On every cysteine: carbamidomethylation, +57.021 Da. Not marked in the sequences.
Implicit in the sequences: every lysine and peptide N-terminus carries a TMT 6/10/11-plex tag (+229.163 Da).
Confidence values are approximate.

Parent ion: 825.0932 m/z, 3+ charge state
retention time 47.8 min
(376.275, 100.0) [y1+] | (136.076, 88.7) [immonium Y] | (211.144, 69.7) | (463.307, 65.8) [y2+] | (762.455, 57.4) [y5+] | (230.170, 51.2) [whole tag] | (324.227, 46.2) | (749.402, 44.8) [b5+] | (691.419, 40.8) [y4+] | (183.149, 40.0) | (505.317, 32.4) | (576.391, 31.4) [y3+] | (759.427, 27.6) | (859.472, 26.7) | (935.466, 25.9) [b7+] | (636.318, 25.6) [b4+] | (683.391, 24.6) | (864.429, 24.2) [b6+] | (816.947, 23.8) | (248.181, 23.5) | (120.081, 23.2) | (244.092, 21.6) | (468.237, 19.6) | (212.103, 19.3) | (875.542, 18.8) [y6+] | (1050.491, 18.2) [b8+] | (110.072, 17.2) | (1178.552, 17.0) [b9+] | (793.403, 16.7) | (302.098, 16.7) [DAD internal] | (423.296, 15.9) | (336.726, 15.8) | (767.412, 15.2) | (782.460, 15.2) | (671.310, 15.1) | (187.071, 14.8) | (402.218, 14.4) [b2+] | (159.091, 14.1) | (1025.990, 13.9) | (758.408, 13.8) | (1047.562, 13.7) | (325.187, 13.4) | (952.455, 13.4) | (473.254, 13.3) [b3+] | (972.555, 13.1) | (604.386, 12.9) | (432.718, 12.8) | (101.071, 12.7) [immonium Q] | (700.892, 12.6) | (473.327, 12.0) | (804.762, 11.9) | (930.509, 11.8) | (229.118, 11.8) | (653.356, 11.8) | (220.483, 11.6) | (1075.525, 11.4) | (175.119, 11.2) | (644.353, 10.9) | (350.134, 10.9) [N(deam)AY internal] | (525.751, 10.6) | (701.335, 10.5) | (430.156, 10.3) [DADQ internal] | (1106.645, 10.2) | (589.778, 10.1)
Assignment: GN(deam)AYIDADQYDAAIADLSK 98%
Modified residues: deamidation on N2; Elemental formula: C103[13C]8H171N23[15N]2O38; Monoisotopic mass: 2472.2426 Da; Intensity explained: 46%; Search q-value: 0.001; Taxon: Oceanidesulfovibrio marinus; Neutral mass: 2472.258 Da; Order not shown by the fragments: G1-N2, Y10-A13

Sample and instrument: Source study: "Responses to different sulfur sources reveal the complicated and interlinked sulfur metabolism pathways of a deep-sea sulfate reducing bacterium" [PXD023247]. Sample: Oceanidesulfovibrio marinus. The sample: run type: fraction series; strain: CS1; material: cells. Cleaved with trypsin. Tandem mass spectra were obtained on Q Exactive Plus by means of HCD fragmentation.